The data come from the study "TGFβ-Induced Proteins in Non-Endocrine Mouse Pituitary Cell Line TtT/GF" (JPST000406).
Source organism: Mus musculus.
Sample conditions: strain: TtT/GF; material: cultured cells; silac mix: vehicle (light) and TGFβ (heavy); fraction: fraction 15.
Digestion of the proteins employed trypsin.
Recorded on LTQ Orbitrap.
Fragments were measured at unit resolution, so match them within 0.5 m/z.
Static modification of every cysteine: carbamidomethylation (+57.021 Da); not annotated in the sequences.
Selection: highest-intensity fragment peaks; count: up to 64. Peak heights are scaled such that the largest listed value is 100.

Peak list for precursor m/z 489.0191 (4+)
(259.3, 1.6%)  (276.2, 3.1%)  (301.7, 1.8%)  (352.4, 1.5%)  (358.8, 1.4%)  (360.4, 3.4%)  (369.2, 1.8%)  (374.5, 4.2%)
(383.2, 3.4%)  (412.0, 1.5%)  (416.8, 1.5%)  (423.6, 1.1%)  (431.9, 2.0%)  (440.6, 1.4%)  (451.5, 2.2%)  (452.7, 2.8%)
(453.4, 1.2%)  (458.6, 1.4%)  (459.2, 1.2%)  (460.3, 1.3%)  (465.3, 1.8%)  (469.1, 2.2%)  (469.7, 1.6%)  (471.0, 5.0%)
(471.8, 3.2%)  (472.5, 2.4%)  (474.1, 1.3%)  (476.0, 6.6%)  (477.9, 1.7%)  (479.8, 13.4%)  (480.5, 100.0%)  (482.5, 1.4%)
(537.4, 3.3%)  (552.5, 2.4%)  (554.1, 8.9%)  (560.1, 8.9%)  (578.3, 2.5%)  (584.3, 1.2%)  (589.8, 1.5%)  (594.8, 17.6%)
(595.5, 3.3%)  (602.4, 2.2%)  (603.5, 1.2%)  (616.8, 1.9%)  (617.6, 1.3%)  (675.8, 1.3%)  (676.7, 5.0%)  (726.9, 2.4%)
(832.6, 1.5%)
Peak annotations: y8(2+) at 480.5; y9(2+) +L at 537.4; y10(2+) +D at 594.8; y11(2+) +Y at 676.7; y14(3+) +PQT at 560.1; b2 +LR(+6) at 276.2; b5 +PQT at 602.4; b6(2+) +Y at 383.2; y14-H2O(3+) at 554.1
Ranked matches:
* LR(+6)PQTYDLQESNVHLK(+6), 99%
PTMs: a heavy SILAC label on R2 and a heavy SILAC label on K16 | Molecular formula: C73[13C]12H137N25O27 | Calculated monoisotopic mass: 1952.0518 Da | Precursor error: -2.3 ppm | Bond coverage: 5 of 15 | Protein match: Septin-8 (Septin8, Q8CHH9) | Protein positions: 83-98 | Organism: Mus musculus | Measured neutral mass: 1952.047 Da | Residues the ladder does not order: L1-R2, P3-T5, Q9-K16